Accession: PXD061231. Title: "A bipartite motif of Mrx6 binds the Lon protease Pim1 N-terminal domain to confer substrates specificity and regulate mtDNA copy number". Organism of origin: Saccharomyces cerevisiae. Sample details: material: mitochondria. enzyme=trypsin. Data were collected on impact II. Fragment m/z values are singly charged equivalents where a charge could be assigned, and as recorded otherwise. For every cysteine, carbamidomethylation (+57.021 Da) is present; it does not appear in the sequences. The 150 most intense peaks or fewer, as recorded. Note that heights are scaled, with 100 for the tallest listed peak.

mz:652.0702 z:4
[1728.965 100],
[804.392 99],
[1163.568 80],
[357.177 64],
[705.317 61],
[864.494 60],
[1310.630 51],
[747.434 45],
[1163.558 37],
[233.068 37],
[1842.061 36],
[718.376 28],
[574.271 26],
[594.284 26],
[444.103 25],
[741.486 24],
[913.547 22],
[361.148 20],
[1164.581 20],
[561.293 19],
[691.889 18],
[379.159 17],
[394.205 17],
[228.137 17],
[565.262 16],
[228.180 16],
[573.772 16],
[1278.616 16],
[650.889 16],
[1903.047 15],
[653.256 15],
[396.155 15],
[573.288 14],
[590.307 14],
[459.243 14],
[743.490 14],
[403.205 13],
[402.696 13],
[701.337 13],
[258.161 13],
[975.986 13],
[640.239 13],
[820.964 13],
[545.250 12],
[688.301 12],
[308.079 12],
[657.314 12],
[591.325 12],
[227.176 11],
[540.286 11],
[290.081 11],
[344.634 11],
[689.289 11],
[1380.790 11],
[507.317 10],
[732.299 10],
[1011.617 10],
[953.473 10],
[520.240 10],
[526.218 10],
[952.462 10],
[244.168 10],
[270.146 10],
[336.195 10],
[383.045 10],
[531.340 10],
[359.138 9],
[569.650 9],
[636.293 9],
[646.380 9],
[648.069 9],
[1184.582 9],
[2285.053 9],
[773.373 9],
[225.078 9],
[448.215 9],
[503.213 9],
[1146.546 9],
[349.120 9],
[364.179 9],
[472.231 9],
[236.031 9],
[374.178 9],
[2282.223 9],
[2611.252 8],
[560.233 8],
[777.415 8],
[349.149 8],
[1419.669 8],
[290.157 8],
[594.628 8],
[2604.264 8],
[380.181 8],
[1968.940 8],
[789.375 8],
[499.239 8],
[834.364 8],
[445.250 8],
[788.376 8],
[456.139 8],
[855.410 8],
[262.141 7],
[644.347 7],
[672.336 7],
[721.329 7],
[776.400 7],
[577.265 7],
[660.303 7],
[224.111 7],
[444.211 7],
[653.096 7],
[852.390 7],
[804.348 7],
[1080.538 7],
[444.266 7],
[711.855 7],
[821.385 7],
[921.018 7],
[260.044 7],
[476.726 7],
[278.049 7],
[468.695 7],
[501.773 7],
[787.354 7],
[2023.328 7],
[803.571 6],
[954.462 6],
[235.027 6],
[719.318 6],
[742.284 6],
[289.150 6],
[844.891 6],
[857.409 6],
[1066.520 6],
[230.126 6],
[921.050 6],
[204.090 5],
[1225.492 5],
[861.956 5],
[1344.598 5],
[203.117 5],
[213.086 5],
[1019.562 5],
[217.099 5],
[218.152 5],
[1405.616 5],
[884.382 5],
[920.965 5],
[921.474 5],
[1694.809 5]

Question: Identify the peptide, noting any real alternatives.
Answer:
1. NLEYGQVLYSQFPNFSQTQVDK - near certain, 99%

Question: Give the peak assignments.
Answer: 262.141 -> y2 | 590.307 -> y5 | 718.376 -> y6 | 403.205 -> y7^2 | 952.462 -> y8 | 1066.520 -> y9 | 1163.568 -> y10 | 1310.630 -> y11 | 844.891 -> y14^2 | 228.137 -> b2 | 357.177 -> b3 | 520.240 -> b4 | 577.265 -> b5 | 705.317 -> b6 | 804.392 -> b7 | 1080.538 -> b9 | 472.231 -> y4-NH3 | 573.288 -> y5-NH3 | 701.337 -> y6-NH3 | 788.376 -> y7-NH3 | 394.205 -> y7-H2O^2 | 1146.546 -> y10-NH3 | 573.772 -> y10-NH3^2 | 503.213 -> b4-NH3 | 560.233 -> b5-NH3 | 688.301 -> b6-NH3 | 787.354 -> b7-NH3 | 1278.616 -> b11-NH3 | 349.149 -> YGQ internal | 361.148 -> YSQ-H2O internal | 379.159 -> YSQ internal | 444.211 -> TQVD internal | 448.215 -> YGQV internal | 789.375 -> y7-NH3 13C | 953.473 -> y8 13C | 1164.581 -> y10 13C